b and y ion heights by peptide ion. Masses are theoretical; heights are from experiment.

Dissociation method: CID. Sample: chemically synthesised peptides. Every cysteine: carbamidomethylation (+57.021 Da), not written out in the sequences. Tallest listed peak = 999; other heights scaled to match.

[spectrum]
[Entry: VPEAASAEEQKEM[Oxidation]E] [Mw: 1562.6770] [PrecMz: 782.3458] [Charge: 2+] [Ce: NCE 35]
m/z  abundance  assignment
1416.63  8  b13
1367.56  140  y12
1269.60  248  b12
1238.52  351  y11
1167.48  460  y10
1140.55  380  b11
1096.45  849  y9
1012.46  311  b10
1009.41  687  y8
938.38  740  y7
884.40  272  b9
809.33  330  y6
755.36  481  b8
732.81  999  y13^2
708.82  821  b13^2
684.29  59  y12^2
680.29  294  y5
635.30  365  b12^2
626.31  436  b7
619.76  81  y11^2
584.25  51  y10^2
555.28  106  b6
552.23  326  y4
468.25  227  b5
424.14  54  y3
397.21  148  b4
326.17  65  b3
295.10  146  y2

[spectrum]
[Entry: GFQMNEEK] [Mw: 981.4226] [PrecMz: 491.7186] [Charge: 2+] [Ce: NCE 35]
m/z  abundance  assignment
836.32  79  b7
778.34  824  y6
707.28  50  b6
650.28  839  y5
578.24  42  b5
519.24  276  y4
464.20  116  b4
463.21  105  y7^2
405.20  95  y3
389.67  999  y6^2
333.16  255  b3
325.64  1  y5^2
276.16  86  y2
260.12  7  y4^2
205.10  269  b2
147.11  28  y1

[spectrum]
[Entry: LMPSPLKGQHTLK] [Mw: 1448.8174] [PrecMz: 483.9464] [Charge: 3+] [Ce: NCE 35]
m/z  abundance  assignment
1021.62  1  y9
952.53  1  b9
924.56  1  y8
824.47  1  b8
811.48  1  y7
767.45  1  b7
683.38  4  y6
668.87  23  y12^2
652.36  4  b12^2
639.35  3  b6
626.36  4  y5
603.35  999  y11^2
554.83  11  y10^2
545.30  2  b10^2
526.27  2  b5
511.31  30  y9^2
498.30  2  y4
429.22  2  b4
406.24  3  y7^2
384.23  3  b7^2
361.24  2  y3
342.20  4  y6^2
342.18  4  b3
260.20  2  y2
245.13  155  b2
181.13  1  y3^2
147.11  2  y1

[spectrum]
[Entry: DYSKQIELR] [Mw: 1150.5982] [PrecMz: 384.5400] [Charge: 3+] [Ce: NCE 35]
m/z  abundance  assignment
873.52  1  y7
864.41  1  b7
735.37  5  b6
658.39  17  y5
622.28  57  b5
530.33  45  y4
518.79  20  y8^2
494.22  30  b4
489.25  4  b8^2
437.26  999  y7^2
432.71  20  b7^2
417.25  129  y3
393.75  49  y6^2
368.19  107  b6^2
366.13  95  b3
329.70  9  y5^2
311.65  11  b5^2
288.20  85  y2
279.10  190  b2
265.67  28  y4^2
247.62  3  b4^2
209.13  7  y3^2
175.12  18  y1
144.61  1  y2^2